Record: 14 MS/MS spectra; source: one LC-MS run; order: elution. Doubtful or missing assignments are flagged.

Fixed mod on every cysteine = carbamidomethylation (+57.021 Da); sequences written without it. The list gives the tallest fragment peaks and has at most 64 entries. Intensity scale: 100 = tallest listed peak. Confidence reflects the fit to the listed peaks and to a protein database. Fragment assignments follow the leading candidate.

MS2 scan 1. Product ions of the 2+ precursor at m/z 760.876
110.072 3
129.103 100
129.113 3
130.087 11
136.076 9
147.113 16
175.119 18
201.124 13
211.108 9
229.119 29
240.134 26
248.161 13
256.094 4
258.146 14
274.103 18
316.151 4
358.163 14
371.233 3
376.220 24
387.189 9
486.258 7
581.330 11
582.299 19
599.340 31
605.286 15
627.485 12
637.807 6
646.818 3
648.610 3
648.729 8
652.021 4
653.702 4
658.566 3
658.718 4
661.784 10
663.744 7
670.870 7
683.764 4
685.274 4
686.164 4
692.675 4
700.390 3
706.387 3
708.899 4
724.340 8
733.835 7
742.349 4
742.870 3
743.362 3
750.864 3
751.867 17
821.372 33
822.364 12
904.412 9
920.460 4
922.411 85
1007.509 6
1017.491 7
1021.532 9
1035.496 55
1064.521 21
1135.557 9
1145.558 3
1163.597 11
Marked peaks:
| m/z | ion |
|---|---|
| 147.11 | y1 +K |
| 248.16 | y2 +T |
| 376.22 | y4 +GA |
| 605.29 | y7 +GGD |
| 821.37 | y9 +SE |
| 922.41 | y10 +T |
| 1035.50 | y11 +I |
| 1163.60 | y12 +K |
| 582.30 | y12++ |
| 646.82 | y13++ +E |
| 229.12 | b2 +(fo)-TV |
| 358.16 | b3 +E |
| 486.26 | b4 +K |
| 599.34 | b5 +I |
| 700.39 | b6 +T |
| 129.10 | y1-H2O |
| 130.09 | y1-NH3 |
| 904.41 | y10-H2O |
| 1017.49 | y11-H2O |
| 637.81 | y13-H2O++ |
| 211.11 | b2-H2O |
| 581.33 | b5-H2O |
| 201.12 | a2 |
| 751.87 | precursor-H2O++ |
| 240.13 | int(EK-H2O) |
| 256.09 | int(SEG-H2O) |
| 258.15 | int(EK) |
| 274.10 | int(SEG) |
Possible sequences: {"(fo)-TVEKITSEGGDGATK": "high, 90%"}
Formula: C62H105N17O27
Explained intensity: 73%
Cleavages seen: 9 of 14
Protein match: Neurofilament medium polypeptide (NEFM, P07197)
Residues: 857-871

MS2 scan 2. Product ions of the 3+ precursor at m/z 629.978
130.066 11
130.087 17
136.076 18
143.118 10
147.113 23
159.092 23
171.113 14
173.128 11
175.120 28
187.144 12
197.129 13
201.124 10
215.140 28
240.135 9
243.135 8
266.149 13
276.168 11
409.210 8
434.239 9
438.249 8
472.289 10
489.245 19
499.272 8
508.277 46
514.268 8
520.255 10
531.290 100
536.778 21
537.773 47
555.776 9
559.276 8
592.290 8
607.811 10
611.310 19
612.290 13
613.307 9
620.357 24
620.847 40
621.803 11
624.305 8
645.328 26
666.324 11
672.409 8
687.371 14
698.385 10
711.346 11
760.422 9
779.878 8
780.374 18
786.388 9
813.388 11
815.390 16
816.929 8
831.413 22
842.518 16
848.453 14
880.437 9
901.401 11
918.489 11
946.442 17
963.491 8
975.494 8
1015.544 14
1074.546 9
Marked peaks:
| m/z | ion |
|---|---|
| 175.12 | y1 +R |
| 434.24 | y4 +STA |
| 531.29 | y5 +P |
| 266.15 | y5++ |
| 645.33 | y6 +N |
| 831.41 | y7 +W |
| 946.44 | y8 +D |
| 1074.55 | y9 +K |
| 537.77 | y9++ |
| 611.31 | y10++ +F |
| 711.35 | y12++ +AE |
| 779.88 | y13++ +H |
| 215.14 | b2 +LT |
| 666.32 | b6 |
| 813.39 | b7 +F |
| 621.80 | b10++ +KDW |
| 514.27 | y5-NH3 |
| 197.13 | b2-H2O |
| 520.26 | b5-NH3 |
| 187.14 | a2 |
| 159.09 | imm(W) |
| 780.37 | y13++ M+1 |
Possible sequences: {"LTNHAEFKDWNPSTAR picked at isotope +1": "very high, 99%"}
Formula: C83H123N25O26
Explained intensity: 45%
Cleavages seen: 11 of 15

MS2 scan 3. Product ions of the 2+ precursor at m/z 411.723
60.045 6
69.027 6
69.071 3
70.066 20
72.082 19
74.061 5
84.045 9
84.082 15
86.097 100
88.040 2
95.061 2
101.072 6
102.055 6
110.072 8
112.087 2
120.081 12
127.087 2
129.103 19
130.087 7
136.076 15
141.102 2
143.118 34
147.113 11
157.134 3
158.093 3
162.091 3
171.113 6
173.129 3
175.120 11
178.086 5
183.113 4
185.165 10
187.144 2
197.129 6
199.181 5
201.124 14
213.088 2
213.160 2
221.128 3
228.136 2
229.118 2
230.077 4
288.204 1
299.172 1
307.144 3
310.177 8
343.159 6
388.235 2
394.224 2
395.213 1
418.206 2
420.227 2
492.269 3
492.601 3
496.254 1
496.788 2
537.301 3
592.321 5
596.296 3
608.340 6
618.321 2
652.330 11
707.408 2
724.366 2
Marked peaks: no assignments
Possible sequences: no confident match

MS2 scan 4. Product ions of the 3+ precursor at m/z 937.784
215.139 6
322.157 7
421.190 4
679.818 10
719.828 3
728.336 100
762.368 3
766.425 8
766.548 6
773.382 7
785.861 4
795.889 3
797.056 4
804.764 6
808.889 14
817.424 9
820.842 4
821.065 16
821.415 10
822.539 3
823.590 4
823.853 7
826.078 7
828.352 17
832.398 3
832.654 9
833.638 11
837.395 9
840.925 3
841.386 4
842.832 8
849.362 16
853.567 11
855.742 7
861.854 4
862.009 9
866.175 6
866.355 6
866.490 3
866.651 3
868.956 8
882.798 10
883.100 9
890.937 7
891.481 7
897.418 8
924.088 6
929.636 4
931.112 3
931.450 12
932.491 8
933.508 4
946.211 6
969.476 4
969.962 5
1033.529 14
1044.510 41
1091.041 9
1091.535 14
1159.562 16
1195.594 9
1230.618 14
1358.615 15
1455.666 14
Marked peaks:
| m/z | ion |
|---|---|
| 969.48 | y17++ |
| 1033.53 | y18++ +K |
| 1091.04 | y19++ +D |
| 1159.56 | y20++ +H |
| 797.06 | y21+++ +A |
| 1230.62 | y22++ +A |
| 421.19 | b3 +YWA |
| 322.16 | a2 |
| 931.11 | precursor-H2O+++ |
| 931.45 | precursor-NH3+++ |
| 1091.54 | y19++ M+1 |
Possible sequences: {"YWAAHDKEEAANRVQVTSQEYSAR picked at isotope +2": "high, 90%"}
Formula: C121H181N37O41
Explained intensity: 16%
Cleavages seen: 6 of 23
Protein match: Contactin-1 (CNTN1, Q12860)
Residues: 844-867

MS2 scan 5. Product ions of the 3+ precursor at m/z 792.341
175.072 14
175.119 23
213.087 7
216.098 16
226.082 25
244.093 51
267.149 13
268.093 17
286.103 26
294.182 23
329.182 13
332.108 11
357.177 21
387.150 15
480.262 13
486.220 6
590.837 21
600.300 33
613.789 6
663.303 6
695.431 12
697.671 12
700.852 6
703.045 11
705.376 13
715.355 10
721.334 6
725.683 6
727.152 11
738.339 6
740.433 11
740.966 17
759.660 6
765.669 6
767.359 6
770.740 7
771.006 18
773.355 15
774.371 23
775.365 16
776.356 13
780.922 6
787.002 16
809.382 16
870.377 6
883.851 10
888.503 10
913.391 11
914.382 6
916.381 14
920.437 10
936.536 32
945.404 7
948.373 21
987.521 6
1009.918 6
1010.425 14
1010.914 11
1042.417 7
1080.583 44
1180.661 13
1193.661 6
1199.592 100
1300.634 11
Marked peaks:
| m/z | ion |
|---|---|
| 294.18 | y2 +FK |
| 480.26 | y3 +W |
| 738.34 | y5 +EE |
| 809.38 | y6 +A |
| 945.40 | y15++ |
| 1009.92 | y16++ +E |
| 244.09 | b2 +(fo)-SQ |
| 357.18 | b3 +L |
| 486.22 | b4 +E |
| 883.85 | b15++ |
| 948.37 | b16++ +E |
| 226.08 | b2-H2O |
| 216.10 | a2 |
| 329.18 | a3 |
| 771.01 | precursor-CH4SO+++ |
| 1010.43 | y16++ M+1 |
Possible sequences: {"(fo)-SQLESHSDQNM(ox)HQAEEWFK": "very low, 35%"}

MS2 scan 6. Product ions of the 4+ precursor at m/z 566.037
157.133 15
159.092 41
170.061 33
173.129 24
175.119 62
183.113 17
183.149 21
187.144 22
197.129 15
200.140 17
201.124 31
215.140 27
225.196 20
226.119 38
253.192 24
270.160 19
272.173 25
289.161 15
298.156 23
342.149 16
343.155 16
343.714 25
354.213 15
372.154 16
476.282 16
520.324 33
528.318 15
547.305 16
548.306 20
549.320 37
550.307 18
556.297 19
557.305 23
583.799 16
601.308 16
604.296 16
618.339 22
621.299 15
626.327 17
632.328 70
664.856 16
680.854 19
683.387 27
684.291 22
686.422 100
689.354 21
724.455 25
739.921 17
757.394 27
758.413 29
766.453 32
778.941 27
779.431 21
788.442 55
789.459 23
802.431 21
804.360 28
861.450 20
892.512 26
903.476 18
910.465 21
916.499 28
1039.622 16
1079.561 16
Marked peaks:
| m/z | ion |
|---|---|
| 175.12 | y1 +R |
| 272.17 | y2 +P |
| 618.34 | y4 +W(diox)K |
| 788.44 | y6 +GI |
| 916.50 | y7 +Q |
| 1079.56 | y8 +Y |
| 583.80 | y9++ +S |
| 632.33 | y10++ +P |
| 689.35 | y11++ +N |
| 601.31 | y4-NH3 |
| 298.16 | b2-NH3 |
| 342.15 | int(PPM(ox)) |
| 557.31 | int(IW(diox)KP) |
| 159.09 | imm(W) |
Possible sequences: {"WKPPM(ox)IDNPSYQGIW(diox)KPR": "high, 90%"}
Formula: C104H153N27O28S
Explained intensity: 27%
Cleavages seen: 9 of 17
Protein match: Calnexin (CANX, P27824)
Residues: 383-400

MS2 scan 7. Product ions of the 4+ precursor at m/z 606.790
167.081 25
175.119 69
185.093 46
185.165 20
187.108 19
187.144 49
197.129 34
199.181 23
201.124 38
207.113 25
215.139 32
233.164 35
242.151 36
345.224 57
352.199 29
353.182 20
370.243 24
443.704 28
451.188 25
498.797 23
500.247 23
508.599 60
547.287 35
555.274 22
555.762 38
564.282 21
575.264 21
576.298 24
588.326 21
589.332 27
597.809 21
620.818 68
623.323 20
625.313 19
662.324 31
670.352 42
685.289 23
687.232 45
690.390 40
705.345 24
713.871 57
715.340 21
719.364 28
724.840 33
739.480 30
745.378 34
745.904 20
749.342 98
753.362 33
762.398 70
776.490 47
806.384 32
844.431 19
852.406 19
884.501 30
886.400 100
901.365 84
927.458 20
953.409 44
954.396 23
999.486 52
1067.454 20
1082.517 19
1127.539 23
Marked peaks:
| m/z | ion |
|---|---|
| 175.12 | y1 +R |
| 345.22 | y3 +LG |
| 547.29 | y5 +SD |
| 749.34 | y7 +SD |
| 886.40 | y8 +H |
| 443.70 | y8++ |
| 999.49 | y9 +L |
| 500.25 | y9++ |
| 1127.54 | y10 +Q |
| 620.82 | y11++ +L |
| 670.35 | y12++ +V |
| 713.87 | y13++ +S |
| 762.40 | y14++ +P |
| 508.60 | y14+++ |
| 215.14 | b2 +TL |
| 352.20 | b3 +H |
| 685.29 | b5 +W(diox)D |
| 901.37 | b7 +TD |
| 451.19 | b7++ |
| 555.27 | y10-H2O++ |
| 555.76 | y10-NH3++ |
| 197.13 | b2-H2O |
| 187.14 | a2 |
| 167.08 | int(PS-H2O) |
| 185.09 | int(PS) |
| 187.11 | int(SV) |
| 242.15 | int(LQ) |
Possible sequences: {"TLHW(diox)DTDPSVLQLHSDSDLGR": "high, 85%"}
Formula: C103H158N30O38
Explained intensity: 56%
Cleavages seen: 14 of 20

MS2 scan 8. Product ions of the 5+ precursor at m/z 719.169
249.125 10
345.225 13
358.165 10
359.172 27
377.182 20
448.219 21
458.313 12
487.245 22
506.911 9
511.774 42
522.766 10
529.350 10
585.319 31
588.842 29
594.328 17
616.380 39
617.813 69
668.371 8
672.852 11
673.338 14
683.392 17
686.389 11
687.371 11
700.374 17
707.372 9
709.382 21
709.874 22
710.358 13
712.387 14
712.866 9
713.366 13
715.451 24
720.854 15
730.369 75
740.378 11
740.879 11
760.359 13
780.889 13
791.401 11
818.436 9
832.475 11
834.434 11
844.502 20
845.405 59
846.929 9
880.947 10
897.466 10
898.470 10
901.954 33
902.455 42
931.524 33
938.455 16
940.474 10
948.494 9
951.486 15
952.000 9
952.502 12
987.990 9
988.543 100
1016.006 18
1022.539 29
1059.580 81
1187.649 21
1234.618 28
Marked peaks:
| m/z | ion |
|---|---|
| 1022.54 | y9 |
| 511.77 | y9++ |
| 1234.62 | y11 +PD |
| 617.81 | y11++ |
| 730.37 | y13++ +PQ |
| 487.25 | y13+++ |
| 672.85 | b11++ |
| 780.89 | b13++ +SE |
| 845.41 | b14++ +E |
| 901.95 | b15++ +I |
| 951.49 | b16++ +V |
| 1016.01 | b17++ +E |
| 902.46 | b15++ M+1 |
Possible sequences: {"RPPLKEFFVDDSEEIVEVPQPDPNQPKPEGR picked at isotope +3": "high, 90%"}
Formula: C160H246N42O52
Explained intensity: 33%
Cleavages seen: 9 of 30

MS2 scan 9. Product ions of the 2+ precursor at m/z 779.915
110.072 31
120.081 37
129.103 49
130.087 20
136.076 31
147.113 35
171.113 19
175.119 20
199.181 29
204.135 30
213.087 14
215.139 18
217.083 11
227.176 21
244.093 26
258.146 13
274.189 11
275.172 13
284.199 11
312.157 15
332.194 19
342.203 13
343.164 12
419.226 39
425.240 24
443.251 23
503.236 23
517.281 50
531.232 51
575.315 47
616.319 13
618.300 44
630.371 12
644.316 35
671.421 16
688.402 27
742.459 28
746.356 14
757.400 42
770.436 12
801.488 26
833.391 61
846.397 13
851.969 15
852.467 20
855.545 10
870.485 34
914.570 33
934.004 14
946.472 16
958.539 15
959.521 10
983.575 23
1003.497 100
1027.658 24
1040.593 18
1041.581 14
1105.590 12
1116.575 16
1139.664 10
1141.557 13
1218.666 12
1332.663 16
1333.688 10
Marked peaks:
| m/z | ion |
|---|---|
| 175.12 | y1 +R |
| 618.30 | y4 +PQW(diox) |
| 746.36 | y5 +Q |
| 833.39 | y6 +S |
| 946.47 | y7 +I |
| 1003.50 | y8 +G |
| 1116.58 | y9 +I |
| 1332.66 | y11 +DT |
| 227.18 | b2 +LL |
| 342.20 | b3 +D |
| 443.25 | b4 +T |
| 503.24 | y3-H2O |
| 425.24 | b4-H2O |
| 199.18 | a2 |
| 258.15 | int(GIS) |
| 284.20 | int(IGI) |
Possible sequences: {"LLDTIGISQPQW(diox)R": "high, 85%"}
Formula: C69H111N19O22
Explained intensity: 29%
Cleavages seen: 9 of 12

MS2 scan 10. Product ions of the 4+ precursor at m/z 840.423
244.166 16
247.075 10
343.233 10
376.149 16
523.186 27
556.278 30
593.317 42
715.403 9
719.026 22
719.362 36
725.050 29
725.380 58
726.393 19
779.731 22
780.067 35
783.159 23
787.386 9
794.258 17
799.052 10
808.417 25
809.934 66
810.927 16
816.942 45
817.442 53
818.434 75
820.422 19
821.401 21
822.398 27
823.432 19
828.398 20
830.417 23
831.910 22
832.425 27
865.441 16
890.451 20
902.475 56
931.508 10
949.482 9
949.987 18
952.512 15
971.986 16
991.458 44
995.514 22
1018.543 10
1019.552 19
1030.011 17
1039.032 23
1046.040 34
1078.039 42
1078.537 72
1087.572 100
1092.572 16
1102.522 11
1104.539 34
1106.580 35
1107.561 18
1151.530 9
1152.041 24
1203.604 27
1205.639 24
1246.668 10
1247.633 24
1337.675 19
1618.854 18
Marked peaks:
| m/z | ion |
|---|---|
| 593.32 | y5 |
| 818.43 | y7 +PQ |
| 931.51 | y8 +L |
| 1337.68 | y11 +YDK |
| 816.94 | y14++ +PVV |
| 890.45 | y15++ +M(ox) |
| 971.99 | y16++ +Y |
| 1078.04 | y18++ +PD |
| 719.03 | y18+++ |
| 247.08 | b2 +MD |
| 828.40 | b7 |
| 991.46 | b8 +Y |
| 1104.54 | b9 +I |
| 1203.60 | b10 +V |
| 1046.04 | y18-CH4SO++ |
| 376.15 | int(PDY) |
| 523.19 | int(PDYM(ox)) |
| 719.36 | y18+++ M+1 |
| 817.44 | y14++ M+1 |
| 1078.54 | y18++ M+1 |
Possible sequences: {"MDLEKPNYIVPDYM(ox)PVVYDKLPQPPSHR picked at isotope +1": "high, 90%"}
Formula: C153H233N37O44S2
Explained intensity: 39%
Cleavages seen: 12 of 27
Protein match: Cytoplasmic dynein 1 heavy chain 1 (DYNC1H1, Q14204)
Residues: 3113-3140

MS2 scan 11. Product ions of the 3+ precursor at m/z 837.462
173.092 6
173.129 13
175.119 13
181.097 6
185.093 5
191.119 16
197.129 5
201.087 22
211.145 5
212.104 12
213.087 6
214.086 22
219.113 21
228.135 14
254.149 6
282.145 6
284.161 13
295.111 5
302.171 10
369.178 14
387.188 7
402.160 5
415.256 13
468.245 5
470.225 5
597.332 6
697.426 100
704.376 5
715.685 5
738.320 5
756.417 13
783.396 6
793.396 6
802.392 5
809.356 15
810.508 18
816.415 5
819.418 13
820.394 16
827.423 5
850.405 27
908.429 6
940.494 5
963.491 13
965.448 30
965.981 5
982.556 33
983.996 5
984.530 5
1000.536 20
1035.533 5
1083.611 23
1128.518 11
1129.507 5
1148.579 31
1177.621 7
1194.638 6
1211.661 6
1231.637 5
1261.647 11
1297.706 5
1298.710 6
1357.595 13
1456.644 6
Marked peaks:
| m/z | ion |
|---|---|
| 697.43 | y7 |
| 810.51 | y8 +I |
| 982.56 | y10 +GD |
| 1083.61 | y11 +T |
| 1211.66 | y12 +Q |
| 201.09 | b2 +EA |
| 387.19 | b4 +VS |
| 1000.54 | b10 |
| 1297.71 | b13 +PTV |
| 1194.64 | y12-NH3 |
| 597.33 | y12-H2O++ |
| 282.15 | b3-H2O |
| 369.18 | b4-H2O |
| 468.25 | b5-H2O |
| 704.38 | b14-H2O++ |
| 173.09 | a2 |
| 402.16 | int(QTGD) |
| 1298.71 | b13 M+1 |
Possible sequences: {"EAVSVGTKDLPTVQTGDIPPLSGVK picked at isotope +2": "high, 90%"}
Formula: C110H186N28O38
Explained intensity: 38%
Cleavages seen: 8 of 24
Protein match: Ankyrin-2 (ANK2, Q01484)
Residues: 3216-3240

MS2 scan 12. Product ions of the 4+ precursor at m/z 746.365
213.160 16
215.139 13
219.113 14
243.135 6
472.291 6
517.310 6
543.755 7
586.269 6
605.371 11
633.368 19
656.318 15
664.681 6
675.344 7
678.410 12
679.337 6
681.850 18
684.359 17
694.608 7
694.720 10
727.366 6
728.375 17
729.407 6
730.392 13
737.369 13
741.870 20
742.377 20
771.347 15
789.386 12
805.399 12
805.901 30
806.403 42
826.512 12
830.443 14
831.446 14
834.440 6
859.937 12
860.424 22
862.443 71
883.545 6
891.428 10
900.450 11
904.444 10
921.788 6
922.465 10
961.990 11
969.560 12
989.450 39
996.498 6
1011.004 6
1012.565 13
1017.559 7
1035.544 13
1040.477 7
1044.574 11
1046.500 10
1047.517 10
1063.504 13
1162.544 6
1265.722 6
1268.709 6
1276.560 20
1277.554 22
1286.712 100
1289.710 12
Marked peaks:
| m/z | ion |
|---|---|
| 1017.56 | y9 |
| 921.79 | y23+++ |
| 219.11 | b2 +FA |
| 989.45 | b8 |
| 543.76 | b9++ +P |
Possible sequences: {"FADTRPWDPLN(deam)DM(ox)IQFEKDGVIQTK picked at isotope +1": "very low, 30%", "FADTRPWDPLNDM(ox)IQFEKDGVIQTK picked at isotope +2": "very low, 20%", "FADTRPWDPLNDM(ox)IQ(deam)FEKDGVIQTK picked at isotope +1": "very low, 5%"}
Either deamidation, or the instrument picked a heavier isotope.

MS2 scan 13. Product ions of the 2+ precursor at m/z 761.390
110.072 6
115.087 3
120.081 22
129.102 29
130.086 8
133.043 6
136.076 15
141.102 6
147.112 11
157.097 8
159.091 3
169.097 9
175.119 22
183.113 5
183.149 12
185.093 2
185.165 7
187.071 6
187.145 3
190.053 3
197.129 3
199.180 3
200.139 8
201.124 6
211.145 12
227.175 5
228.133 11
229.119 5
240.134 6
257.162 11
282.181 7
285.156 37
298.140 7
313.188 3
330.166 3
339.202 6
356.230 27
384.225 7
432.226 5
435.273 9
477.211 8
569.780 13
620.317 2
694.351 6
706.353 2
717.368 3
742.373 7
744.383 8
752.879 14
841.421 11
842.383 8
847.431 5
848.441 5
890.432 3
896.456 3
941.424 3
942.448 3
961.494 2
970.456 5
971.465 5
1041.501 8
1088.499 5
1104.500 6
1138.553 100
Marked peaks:
| m/z | ion |
|---|---|
| 175.12 | y1 +R |
| 694.35 | y5 |
| 841.42 | y6 +F |
| 970.46 | y7 +E |
| 1041.50 | y8 +A |
| 1138.55 | y9 +P |
| 569.78 | y9++ |
| 157.10 | b2 +GV |
| 228.13 | b3 +A |
| 285.16 | b4 +G |
| 384.23 | b5 +V |
| 477.21 | y3-NH3 |
| 129.10 | a2 |
| 200.14 | a3 |
| 257.16 | a4 |
| 356.23 | a5 |
| 752.88 | precursor-NH3++ |
| 141.10 | int(PA-CO) |
| 169.10 | int(PA) |
| 183.11 | int(SI-H2O) |
| 197.13 | int(VP) |
| 201.12 | int(SI) |
| 298.14 | int(PAE) |
| 120.08 | imm(F) |
| 159.09 | imm(W) |
| 971.47 | y7 M+1 |
Possible sequences: {"GVAGVPAEFSIW(diox)TR": "high, 85%"}
Formula: C69H104N18O21
Explained intensity: 65%
Cleavages seen: 9 of 13

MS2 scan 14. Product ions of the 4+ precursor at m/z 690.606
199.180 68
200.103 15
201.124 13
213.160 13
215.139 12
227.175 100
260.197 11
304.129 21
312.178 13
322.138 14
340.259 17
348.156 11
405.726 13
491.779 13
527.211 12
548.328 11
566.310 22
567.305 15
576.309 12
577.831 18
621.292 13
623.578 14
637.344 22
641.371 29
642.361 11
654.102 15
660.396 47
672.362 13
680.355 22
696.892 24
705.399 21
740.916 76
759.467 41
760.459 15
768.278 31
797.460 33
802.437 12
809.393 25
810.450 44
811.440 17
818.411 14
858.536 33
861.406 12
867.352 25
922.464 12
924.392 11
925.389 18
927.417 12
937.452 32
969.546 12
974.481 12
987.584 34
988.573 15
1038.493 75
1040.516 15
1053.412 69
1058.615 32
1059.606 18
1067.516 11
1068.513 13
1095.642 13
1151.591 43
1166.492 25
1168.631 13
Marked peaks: no assignments
Possible sequences: unknown

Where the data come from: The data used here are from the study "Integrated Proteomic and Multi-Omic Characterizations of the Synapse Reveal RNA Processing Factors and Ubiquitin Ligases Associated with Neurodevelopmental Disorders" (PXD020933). Species listed for the study: Homo sapiens and Mus musculus. Sample details: strain: hiPSC-derived induced neurons; material: induced neurons; time: 3 weeks; extract: postsynaptic density fraction. The protein sample was treated with trypsin for digestion. Spectra were recorded on Q Exactive using HCD fragmentation.